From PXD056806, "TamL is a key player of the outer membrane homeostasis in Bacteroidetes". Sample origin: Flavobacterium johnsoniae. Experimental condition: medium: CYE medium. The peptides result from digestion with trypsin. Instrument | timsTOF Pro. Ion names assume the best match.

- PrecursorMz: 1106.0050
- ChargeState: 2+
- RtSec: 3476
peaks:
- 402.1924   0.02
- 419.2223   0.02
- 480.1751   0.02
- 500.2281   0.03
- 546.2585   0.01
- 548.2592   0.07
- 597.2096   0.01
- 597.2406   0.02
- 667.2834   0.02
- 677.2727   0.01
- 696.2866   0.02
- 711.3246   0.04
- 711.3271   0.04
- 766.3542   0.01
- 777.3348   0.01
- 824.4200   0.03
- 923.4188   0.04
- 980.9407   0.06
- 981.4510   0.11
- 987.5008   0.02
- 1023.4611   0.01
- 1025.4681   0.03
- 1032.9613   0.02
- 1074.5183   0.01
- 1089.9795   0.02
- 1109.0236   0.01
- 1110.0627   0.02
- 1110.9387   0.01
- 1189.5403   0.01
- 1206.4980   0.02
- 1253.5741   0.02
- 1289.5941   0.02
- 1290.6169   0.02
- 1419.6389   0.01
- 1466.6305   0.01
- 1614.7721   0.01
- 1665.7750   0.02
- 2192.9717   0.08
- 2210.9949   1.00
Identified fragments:
| m/z | ion |
|---|---|
| 2210.9949 | precursor |
| 981.4510 | y17^2+ isotope |
| 548.2592 | y5 |
| 980.9407 | y17^2+ |
| 711.3271 | y6 |
| 824.4200 | y7 |
| 419.2223 | y4 |
| 1289.5941 | y11 |
| 402.1924 | y4-NH3 |
| 1206.4980 | b11-H2O |
| 677.2727 | b6-H2O |
| 1023.4611 | b9 |
| 777.3348 | b7-NH3 |
| 1074.5183 | y9 |
Candidate peptides:
1. YSWGSNVQTNSYLYEGTNK | 90%
Mods: none
Calculated mass: 2209.9916 Da
Mass error: +1.7 ppm
Intensity explained: 73%
Bonds covered: 8 of 18
From protein: TonB-linked outer membrane protein, SusC/RagA family (SAMN05444388_1266, A0A1M5W982)
Precursor neutral mass: 2209.995 Da
Residues whose order the peaks leave open: Y1-S2, W3-Q8, S11-Y12, G16-K19